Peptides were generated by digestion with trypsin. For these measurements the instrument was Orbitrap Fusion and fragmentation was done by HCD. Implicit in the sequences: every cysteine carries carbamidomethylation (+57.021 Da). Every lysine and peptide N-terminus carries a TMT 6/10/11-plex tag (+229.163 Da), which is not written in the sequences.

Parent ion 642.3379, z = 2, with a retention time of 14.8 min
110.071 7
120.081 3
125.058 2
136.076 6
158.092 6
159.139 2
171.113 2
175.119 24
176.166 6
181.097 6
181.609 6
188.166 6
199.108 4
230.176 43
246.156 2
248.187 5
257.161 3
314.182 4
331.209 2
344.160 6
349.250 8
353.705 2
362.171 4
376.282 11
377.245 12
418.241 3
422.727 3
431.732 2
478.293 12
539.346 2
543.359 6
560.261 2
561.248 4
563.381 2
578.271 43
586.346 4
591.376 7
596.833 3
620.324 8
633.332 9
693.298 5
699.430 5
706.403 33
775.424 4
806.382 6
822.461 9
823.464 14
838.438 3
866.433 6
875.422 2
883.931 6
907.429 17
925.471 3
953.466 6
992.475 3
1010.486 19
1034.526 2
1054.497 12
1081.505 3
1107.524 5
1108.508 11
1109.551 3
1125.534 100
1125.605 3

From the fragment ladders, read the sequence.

Precursor record: m/z 642.3379 | charge 2+ | neutral mass 1282.661 Da.

With water plus a proton (19.018) as the starting point, the y ladder from the C-terminus reads:
y1 175.119: +156.101 = R
y? 331.209: +156.090 = a gap consistent with R, or G + V
y? 418.241: +87.032 = S
y? 578.271: +160.030 = C(+57.02)
y? 693.298: +115.027 = D
y? 806.382: +113.084 = L/I
y? 907.429: +101.047 = T
Delta mass, final y ion to intact peptide (MH+): 376.24 = F with the terminal +229.16

With a proton (1.007) as the starting point, the b ladder from the N-terminus reads:
b1 377.245: +376.238 = F with the terminal +229.16
b2 478.293: +101.048 = T
b3 591.376: +113.083 = L/I
b4 706.403: +115.027 = D
b5 866.433: +160.030 = C(+57.02)
b6 953.466: +87.033 = S
b7 1010.486: +57.020 = G
b8 1109.551: +99.065 = V
What is left from the last b ion to MH+ less water: 156.11 = R

The spectrum matches FTIDCSGVR, whose calculated mass is 1282.654 Da. The steps do not tell L from I, so the letters chosen there are not shown by the ladders.

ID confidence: 99%
Fragment annotation:
120.081 → immonium F
158.092 → y1-NH3
175.119 → y1
257.161 → y2-NH3
314.182 → y3-NH3
331.209 → y3
349.250 → a1
377.245 → b1
418.241 → y4
478.293 → b2
560.261 → y5-H2O
561.248 → y5-NH3
563.381 → a3
578.271 → y5
591.376 → b3
633.332 → precursor-H2O++
693.298 → y6
706.403 → b4
806.382 → y7
838.438 → a5
866.433 → b5
907.429 → y8
925.471 → a6
953.466 → b6
992.475 → b7-H2O
1010.486 → b7
1109.551 → b8